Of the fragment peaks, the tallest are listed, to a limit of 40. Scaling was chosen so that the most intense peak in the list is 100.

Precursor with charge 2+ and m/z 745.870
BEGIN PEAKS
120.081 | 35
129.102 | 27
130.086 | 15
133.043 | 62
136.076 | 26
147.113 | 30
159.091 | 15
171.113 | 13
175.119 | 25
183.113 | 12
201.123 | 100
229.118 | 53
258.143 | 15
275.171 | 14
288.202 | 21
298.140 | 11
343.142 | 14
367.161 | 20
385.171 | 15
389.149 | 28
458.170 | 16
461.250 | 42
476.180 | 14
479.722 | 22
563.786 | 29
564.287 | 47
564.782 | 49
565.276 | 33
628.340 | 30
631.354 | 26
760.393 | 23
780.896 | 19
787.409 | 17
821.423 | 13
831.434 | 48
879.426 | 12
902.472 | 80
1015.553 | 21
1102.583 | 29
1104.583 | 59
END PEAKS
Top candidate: DLC(+57.02)SLAAEGIWQK
Probability correct: 0.99
Modifications: carbamidomethylation on C3 | Elemental formula: C65H103N17O21S | Calculated mass: 1489.7235 Da | Intensity explained: 57% | Source protein: NACHT, LRR and PYD domains-containing protein 1 (NLRP1, Q9C000) | Protein positions: 570-582
Matched peaks: 147.113: y1, 275.171: y2, 461.250: y3, 631.354: y5, 760.393: y6, 831.434: y7, 902.472: y8, 1015.553: y9, 1102.583: y10, 229.118: b2, 389.149: b3, 476.180: b4, 129.102: y1-H2O, 130.086: y1-NH3, 258.143: y2-NH3, 458.170: b4-H2O, 201.123: a2, 171.113: int. GI, 133.043: imm(C(cam)), 159.091: imm(W)

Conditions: The sample comes from Homo sapiens. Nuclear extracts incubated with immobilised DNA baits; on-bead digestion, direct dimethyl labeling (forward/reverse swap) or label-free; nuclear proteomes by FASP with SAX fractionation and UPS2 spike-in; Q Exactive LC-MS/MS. Conditions of this sample: material: peripheral blood mononuclear cell nuclear extract; treatment: none (nuclear proteome); extract: nuclear extract, FASP digest; method: label-free, SAX fractionation; fraction: SAX pH 6. The enzyme used for digestion was trypsin. How were the ions fragmented? By HCD.